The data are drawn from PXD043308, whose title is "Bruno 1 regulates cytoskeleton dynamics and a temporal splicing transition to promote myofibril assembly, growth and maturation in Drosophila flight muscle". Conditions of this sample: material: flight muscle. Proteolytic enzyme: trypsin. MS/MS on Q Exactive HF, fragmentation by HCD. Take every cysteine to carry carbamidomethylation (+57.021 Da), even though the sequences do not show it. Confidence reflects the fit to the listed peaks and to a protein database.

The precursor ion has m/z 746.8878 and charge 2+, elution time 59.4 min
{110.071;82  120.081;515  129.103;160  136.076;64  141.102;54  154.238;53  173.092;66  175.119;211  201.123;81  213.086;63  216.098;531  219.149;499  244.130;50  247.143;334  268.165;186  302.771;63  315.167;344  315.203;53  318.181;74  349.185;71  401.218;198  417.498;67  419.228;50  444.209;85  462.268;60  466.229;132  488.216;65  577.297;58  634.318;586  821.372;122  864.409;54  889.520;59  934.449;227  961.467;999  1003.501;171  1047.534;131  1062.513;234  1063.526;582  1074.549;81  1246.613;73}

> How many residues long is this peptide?
It contains 14 residues.

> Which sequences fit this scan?
FVATLPTEPAFGDK - confident

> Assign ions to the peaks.
466.23,y4
634.32,y6
864.41,y8
961.47,y9
1074.55,y10
247.14,b2
318.18,b3
419.23,b4
129.10,y1-H2O
244.13,y2-H2O
401.22,b4-H2O
219.15,a2
173.09,int(AT)
488.22,int(PAFGD)
120.08,immonium F

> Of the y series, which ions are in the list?
y4, y6, y8, y9 and y10.

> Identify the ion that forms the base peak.
m/z 961.467, ion y9, the last 9 residues (PTEPAFGDK), charge 1+.

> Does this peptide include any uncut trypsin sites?
None.